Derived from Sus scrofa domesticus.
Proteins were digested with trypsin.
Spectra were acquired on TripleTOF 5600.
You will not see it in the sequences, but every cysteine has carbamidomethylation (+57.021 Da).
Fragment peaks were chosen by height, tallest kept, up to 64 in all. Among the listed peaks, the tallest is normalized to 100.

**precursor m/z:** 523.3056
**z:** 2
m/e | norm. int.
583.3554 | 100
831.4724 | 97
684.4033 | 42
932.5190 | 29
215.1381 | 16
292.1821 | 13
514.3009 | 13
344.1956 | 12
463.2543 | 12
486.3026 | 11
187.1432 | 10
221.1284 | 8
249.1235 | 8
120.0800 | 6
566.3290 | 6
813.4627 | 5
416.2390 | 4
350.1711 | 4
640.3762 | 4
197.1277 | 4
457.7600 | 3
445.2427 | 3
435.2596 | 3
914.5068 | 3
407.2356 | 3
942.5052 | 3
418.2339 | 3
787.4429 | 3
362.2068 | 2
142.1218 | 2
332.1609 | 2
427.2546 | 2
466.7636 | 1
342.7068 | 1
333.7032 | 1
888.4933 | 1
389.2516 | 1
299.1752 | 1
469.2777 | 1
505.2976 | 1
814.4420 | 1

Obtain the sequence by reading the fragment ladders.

For the precursor at m/z 523.3056 in charge state 2+, the neutral mass is 1044.597 Da.

Starting from water plus a proton (19.018), the y series reads from the C-terminus:
y? 389.2516: +370.2338 = an unresolved gap
y? 486.3026: +97.0510 = P
y? 583.3554: +97.0528 = P
y? 684.4033: +101.0479 = T
y? 831.4724: +147.0691 = F
y? 932.5190: +101.0466 = T
Between the last y ion and the whole peptide (MH+): 113.08 = L/I

From the N-terminus, the b series, with one proton (1.007) as its origin:
b2 215.1381: +214.1308 = possibly L/I + T
b3 362.2068: +147.0687 = F
b4 463.2543: +101.0475 = T

Reading, N- to C-terminus: LTFTPP<gap 370.2338> (unresolved stretches are given as masses). L is written for L/I.

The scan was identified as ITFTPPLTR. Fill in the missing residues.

370.2338: LTR, 370.233 by calculation
Calculated mass 1044.597 Da; observed 1044.597 Da.

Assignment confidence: 99%
Peak assignments: y5+ (583.3554), y7+ (831.4724), y6+ (684.4033), y8+ (932.5190), b2+ (215.1381), y5++ (292.1821), precursor-H2O++ (514.3009), b3-H2O+ (344.1956), b4+ (463.2543), y4+ (486.3026), a2+ (187.1432), TF-CO internal (221.1284), TF internal (249.1235), imm(F) (120.0800), y5-NH3+ (566.3290), y7-H2O+ (813.4627), y7++ (416.2390), TFT internal (350.1711), b2-H2O+ (197.1277), y8-H2O++ (457.7600), b4-H2O+ (445.2427), a4+ (435.2596), y8-H2O+ (914.5068), y7-H2O++ (407.2356), b3+ (362.2068), TFT-H2O internal (332.1609), y8++ (466.7636), y6++ (342.7068), y6-H2O++ (333.7032), y3+ (389.2516), y4-NH3+ (469.2777), y7-NH3+ (814.4420)